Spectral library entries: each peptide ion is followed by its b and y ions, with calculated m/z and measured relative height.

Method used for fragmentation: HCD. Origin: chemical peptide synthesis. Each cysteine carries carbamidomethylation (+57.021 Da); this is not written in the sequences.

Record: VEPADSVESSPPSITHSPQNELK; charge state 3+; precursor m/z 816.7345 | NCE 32
147.11 11 y1
229.12 27 b2
260.20 13 y2
326.17 3 b3
389.24 2 y3
476.75 6 y8++
503.28 4 y4
527.27 3 y9++
599.27 14 b6
675.85 10 y12++
698.34 2 b7
724.38 100 y13++
728.39 29 y6
767.90 17 y14++
811.41 22 y15++
815.43 21 y7
817.39 54 b16++
875.93 26 y16++
925.47 11 y17++
952.48 14 y8
968.98 10 y18++
1026.50 14 y19++
1053.53 19 y9
1062.02 8 y20++
1110.54 13 y21++
1166.62 3 y10
1253.65 3 y11
1350.70 13 y12
1447.75 21 y13
1534.79 3 y14
1621.82 4 y15
1750.86 2 y16

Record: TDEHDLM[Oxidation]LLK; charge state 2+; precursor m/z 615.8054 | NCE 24
147.11 32 y1
217.08 16 b2
260.20 14 y2
346.12 8 b3
429.67 9 b7++
443.25 24 y7++
483.18 15 b4
486.21 13 b8++
507.77 100 y8++
520.32 8 y4
565.28 29 y9++
598.21 20 b5
633.40 19 y5
748.43 24 y6
858.33 18 b7
885.49 24 y7
971.41 23 b8
1014.53 10 y8
1084.50 28 b9

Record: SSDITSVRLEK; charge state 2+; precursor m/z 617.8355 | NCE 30
147.11 11 y1
175.07 9 b2
276.16 3 y2
290.10 61 b3
389.24 4 y3
403.18 8 b4
416.75 5 y7++
473.29 18 y8++
504.23 6 b5
530.80 18 y9++
545.34 8 y4
574.32 11 y10++
644.41 9 y5
731.44 38 y6
832.49 100 y7
846.43 4 b8
945.57 17 y8
959.52 3 b9
1060.60 20 y9
1088.56 13 b10

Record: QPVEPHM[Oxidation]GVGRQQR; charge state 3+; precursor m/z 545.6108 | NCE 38
175.12 31 y1
400.73 30 y7++
431.24 5 y3
474.25 16 y8++
542.78 21 y9++
591.30 100 y10++
644.36 6 y5
655.82 21 y11++
705.36 33 y12++